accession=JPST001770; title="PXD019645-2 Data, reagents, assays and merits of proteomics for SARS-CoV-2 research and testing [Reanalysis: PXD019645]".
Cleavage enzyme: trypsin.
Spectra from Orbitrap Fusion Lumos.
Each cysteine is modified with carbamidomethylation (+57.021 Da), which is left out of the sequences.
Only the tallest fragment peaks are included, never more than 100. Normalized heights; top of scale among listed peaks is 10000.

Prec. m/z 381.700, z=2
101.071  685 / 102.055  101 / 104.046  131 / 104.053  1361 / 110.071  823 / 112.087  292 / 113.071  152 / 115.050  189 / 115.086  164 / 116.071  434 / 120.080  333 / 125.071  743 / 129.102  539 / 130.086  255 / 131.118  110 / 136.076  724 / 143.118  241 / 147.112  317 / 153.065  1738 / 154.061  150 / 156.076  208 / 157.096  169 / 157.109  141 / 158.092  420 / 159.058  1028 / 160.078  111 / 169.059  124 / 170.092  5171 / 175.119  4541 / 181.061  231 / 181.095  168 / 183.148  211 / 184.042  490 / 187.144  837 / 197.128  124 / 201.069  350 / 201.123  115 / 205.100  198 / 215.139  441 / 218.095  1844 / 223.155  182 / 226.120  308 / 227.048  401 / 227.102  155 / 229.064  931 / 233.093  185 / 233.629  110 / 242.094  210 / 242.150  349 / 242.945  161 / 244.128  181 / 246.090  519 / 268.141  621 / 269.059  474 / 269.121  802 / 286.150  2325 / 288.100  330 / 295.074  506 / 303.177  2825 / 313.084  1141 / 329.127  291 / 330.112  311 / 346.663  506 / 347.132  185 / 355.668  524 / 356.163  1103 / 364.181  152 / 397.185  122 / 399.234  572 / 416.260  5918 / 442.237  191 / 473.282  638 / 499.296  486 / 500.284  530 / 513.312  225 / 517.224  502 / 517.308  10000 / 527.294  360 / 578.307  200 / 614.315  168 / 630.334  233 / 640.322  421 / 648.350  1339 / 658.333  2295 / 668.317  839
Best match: NMTLAGR
Confidence: 99%
Share of listed intensity explained: 55%
Bond coverage: 5 of 6
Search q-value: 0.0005
Residues whose order the peaks leave open: A5-G6
Fragment ions: [(104.053, "Imm-M"), (112.087, "Imm-R-NH3"), (157.109, "y1-H2O"), (158.092, "y1-NH3"), (175.119, "y1"), (187.144, "int. TL-CO"), (197.128, "int. TL-H2O"), (205.100, "int. MT-CO"), (215.139, "int. TL"), (218.095, "a2"), (229.064, "b2-NH3"), (233.093, "int. MT"), (242.150, "int. LAG"), (246.090, "b2"), (286.150, "y3-NH3"), (303.177, "y3"), (329.127, "b3-H2O"), (330.112, "b3-NH3"), (399.234, "y4-NH3"), (416.260, "y4"), (499.296, "y5-H2O"), (500.284, "y5-NH3"), (517.308, "y5"), (630.334, "y6-H2O"), (648.350, "y6")]